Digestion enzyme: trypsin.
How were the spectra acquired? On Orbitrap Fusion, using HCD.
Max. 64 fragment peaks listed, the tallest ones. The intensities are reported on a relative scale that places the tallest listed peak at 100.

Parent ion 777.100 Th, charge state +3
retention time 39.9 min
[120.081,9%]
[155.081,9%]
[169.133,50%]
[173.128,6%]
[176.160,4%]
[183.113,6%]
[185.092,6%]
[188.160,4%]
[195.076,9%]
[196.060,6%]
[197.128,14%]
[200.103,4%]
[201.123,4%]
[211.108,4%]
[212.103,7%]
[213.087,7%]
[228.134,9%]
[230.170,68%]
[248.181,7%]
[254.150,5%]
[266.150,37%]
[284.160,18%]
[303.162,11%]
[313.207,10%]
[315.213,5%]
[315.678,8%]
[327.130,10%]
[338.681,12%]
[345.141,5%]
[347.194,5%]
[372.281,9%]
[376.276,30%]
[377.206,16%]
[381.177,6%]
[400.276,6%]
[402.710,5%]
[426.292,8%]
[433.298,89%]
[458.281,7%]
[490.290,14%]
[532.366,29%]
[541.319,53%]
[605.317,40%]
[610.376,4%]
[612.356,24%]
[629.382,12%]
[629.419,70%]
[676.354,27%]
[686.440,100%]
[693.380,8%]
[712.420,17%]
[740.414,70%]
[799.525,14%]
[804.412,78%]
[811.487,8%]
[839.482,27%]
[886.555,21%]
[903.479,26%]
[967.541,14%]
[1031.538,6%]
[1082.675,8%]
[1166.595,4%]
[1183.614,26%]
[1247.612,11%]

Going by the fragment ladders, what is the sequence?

The neutral mass calculated from the precursor m/z 777.100 and charge 3+ is 2328.278 Da.

Reading from the C-terminal end, the y series starts at water plus a proton (19.018):
y1 376.276: +357.258 = K(+229.16)
y2 433.298: +57.022 = G
y3 532.366: +99.068 = V
y4 629.419: +97.053 = P
y5 686.440: +57.021 = G
y6 799.525: +113.085 = L/I
y7 886.555: +87.030 = S
y9 1082.675: +196.120 = a gap that could be P + V
From the final y ion to the full peptide (MH+): 1246.61 = unidentified residues

Start at 1.007 (a proton) and follow the b series from the N-terminus:
b1 377.206: +376.199 = M(+15.99) with the terminal +229.16
b2 490.290: +113.084 = L/I
b3 605.317: +115.027 = D
b4 676.354: +71.037 = A
b5 804.412: +128.058 = Q
b6 903.479: +99.067 = V
b7 1031.538: +128.059 = Q
b9 1247.612: +216.074 = a gap that could be D + T, or E + S

Reading, N- to C-terminus: (tmt)-M(ox)LDAQVQ[216.074 Da][196.120 Da]SLGPVGK(tmt) (unresolved stretches are given as masses). Leu and Ile weigh the same, so both are written L.

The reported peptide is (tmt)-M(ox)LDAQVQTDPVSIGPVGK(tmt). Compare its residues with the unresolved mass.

216.074 Da is TD, whose residues add up to 216.075.
196.120 Da is PV, whose residues add up to 196.121.
The peptide's calculated mass is 2328.276 Da.

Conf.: 99%
What each peak is: y1 (376.276), y2 (433.298), y3 (532.366), y4 (629.419), y4++ (315.213), y5 (686.440), y6 (799.525), y7 (886.555), y9 (1082.675), b1 (377.206), b2 (490.290), b3 (605.317), b4 (676.354), b5 (804.412), b6 (903.479), b7 (1031.538), b9 (1247.612), b2-CH4SO (426.292), b3-CH4SO (541.319), b4-CH4SO (612.356), b5-CH4SO (740.414), b6-CH4SO (839.482), b7-CH4SO (967.541), b9-CH4SO (1183.614), internal-GP (155.081), internal-PV-CO (169.133), internal-SI-CO (173.128), internal-SI-H2O (183.113), internal-DP-CO (185.092), internal-PV (197.128), internal-AQ (200.103), internal-SI (201.123), internal-DP (213.087), internal-QV (228.134), internal-GPV (254.150), internal-PVS-H2O (266.150), internal-PVS (284.160), internal-QTD-H2O (327.130), internal-QTD (345.141), intact tag (230.170)